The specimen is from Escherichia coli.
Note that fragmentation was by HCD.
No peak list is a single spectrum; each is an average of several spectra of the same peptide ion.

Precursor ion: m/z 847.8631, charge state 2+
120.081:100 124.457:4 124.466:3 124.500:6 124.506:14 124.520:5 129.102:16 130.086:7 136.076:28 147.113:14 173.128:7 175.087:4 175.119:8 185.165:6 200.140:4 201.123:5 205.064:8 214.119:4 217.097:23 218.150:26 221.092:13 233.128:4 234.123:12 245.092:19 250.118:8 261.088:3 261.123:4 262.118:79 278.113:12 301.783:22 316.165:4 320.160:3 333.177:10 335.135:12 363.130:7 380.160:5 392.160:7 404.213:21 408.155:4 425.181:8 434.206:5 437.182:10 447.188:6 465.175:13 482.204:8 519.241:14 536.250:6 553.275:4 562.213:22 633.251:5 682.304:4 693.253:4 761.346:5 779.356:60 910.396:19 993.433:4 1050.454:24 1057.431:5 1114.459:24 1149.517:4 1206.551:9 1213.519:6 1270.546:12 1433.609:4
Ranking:
#1 FNYGVGM[Oxidation]MPYDADAK: very high
Mods: oxidation on M7
Intensity explained: 82%
Residues whose order the peaks leave open: F1-N2
Annotated peaks: {"y1": 147.113, "y2": 218.150, "y3": 333.177, "y4": 404.213, "y5": 519.241, "y6": 682.304, "y7": 779.356, "y8": 910.396, "y9": 1057.431, "y10": 1114.459, "y11": 1213.519, "y12": 1270.546, "y13": 1433.609, "b2": 262.118, "b3": 425.181, "b4": 482.204, "y1-18": 129.102, "y1-17": 130.086, "y2-18": 200.140, "y2-17": 201.123, "y7-18": 761.346, "y8-17^2": 447.188, "y9-64": 993.433, "y10-64": 1050.454, "y11-64": 1149.517, "y12-64": 1206.551, "b2-17": 245.092, "b3-17": 408.155, "b4-17": 465.175, "a2": 234.123, "GM[Oxidation] internal": 205.064, "GVG internal": 214.119, "YG internal": 221.092, "PY-28 internal": 233.128, "NY-28 internal": 250.118, "PY internal": 261.123, "NY internal": 278.113, "YGV internal": 320.160, "NYG internal": 335.135, "MPY internal": 392.160, "NYGV internal": 434.206, "PYDAD internal": 562.213, "PYDADA internal": 633.251, "Imm-F": 120.081, "Imm-Y": 136.076}